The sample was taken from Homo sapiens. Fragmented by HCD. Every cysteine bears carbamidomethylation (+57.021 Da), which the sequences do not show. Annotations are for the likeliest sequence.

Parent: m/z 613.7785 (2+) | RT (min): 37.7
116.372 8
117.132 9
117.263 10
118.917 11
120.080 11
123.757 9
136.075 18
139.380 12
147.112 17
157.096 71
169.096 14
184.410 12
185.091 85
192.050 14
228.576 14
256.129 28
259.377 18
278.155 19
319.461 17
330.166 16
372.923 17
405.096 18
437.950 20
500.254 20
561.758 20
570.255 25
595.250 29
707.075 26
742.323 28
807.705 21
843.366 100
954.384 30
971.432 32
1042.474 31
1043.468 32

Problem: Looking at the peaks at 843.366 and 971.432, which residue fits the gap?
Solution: gap=128.066; residue=glutamine (Q); residue mass=128.059

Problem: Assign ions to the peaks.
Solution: y6 (843.37), b2 (185.09), a2 (157.10), y7 (971.43), y8+i (1043.47), y8 (1042.47), y7-NH3 (954.38), y4 (595.25), b3 (256.13), y5 (742.32), y9^2 (570.26), y9-NH3^2 (561.76), y1 (147.11), internal-PA (169.10), F immonium (120.08)

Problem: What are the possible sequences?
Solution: SPAQTFDWM(+15.99)K (confidence 0.99)

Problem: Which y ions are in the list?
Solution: y1, y4, y5, y6, y7, y8 and y9.

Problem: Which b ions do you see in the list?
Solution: b2 and b3.